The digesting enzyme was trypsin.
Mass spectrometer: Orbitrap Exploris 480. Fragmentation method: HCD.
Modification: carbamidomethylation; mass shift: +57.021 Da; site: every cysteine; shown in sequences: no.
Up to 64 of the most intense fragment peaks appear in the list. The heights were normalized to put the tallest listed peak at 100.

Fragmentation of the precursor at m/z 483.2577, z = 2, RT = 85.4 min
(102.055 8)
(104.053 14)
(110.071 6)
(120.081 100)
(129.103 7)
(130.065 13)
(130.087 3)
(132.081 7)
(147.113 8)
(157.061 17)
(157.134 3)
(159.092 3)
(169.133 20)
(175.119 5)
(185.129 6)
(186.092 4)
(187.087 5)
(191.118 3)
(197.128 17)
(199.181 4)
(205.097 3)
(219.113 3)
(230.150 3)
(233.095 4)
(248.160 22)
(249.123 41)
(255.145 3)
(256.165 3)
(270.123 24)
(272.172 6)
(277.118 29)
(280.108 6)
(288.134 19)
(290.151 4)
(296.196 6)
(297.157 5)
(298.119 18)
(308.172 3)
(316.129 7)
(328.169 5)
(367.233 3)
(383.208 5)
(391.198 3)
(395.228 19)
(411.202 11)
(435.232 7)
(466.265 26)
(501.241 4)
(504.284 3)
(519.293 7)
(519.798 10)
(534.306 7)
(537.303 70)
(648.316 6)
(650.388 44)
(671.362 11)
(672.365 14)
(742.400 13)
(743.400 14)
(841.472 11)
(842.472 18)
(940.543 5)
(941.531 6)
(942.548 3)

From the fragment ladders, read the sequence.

The neutral mass of the precursor (m/z 483.2577, 2+) is 964.501 Da.

Here is the y series, read from the C-terminus and starting from water plus a proton (19.018):
y1 147.113: +128.095 = K
y2 248.160: +101.047 = T
y3 395.228: +147.068 = F
y4 466.265: +71.037 = A
y5 537.303: +71.038 = A
y6 650.388: +113.085 = L/I
The gap from the last y ion to the whole peptide (MH+) is 315.12, which corresponds to perhaps E + W (order unknown)

Putting the steps together: [315.12 Da]LAAFTK. This is not a full sequence. L is written for L/I.

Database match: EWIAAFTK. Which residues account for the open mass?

315.12 = EW (calculated 315.122)
Peptide mass: 964.502 Da (calculated).

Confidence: confident
Assigned peaks: a1 at 102.055, imm(F) at 120.081, y1-H2O at 129.103, y1-NH3 at 130.087, y1 at 147.113, int(IA-CO) at 157.134, imm(W) at 159.092, int(IA) at 185.129, int(AF-CO) at 191.118, int(AF) at 219.113, y2-H2O at 230.150, y2 at 248.160, int(FT) at 249.123, int(IAA) at 256.165, a2 at 288.134, int(AAF) at 290.151, b2-H2O at 298.119, b2 at 316.129, int(AAFT) at 391.198, y3 at 395.228, b3-H2O at 411.202, y4 at 466.265, y5-H2O at 519.293, y5 at 537.303, y6 at 650.388
Likely co-fragmented peptide: FEMPVVAHVYPR [z=3] - y1 at 175.119, y2 at 272.172, b2 at 277.118, y3 at 435.232, y4 at 534.306, y5 at 671.362, y6 at 742.400, y7 at 841.472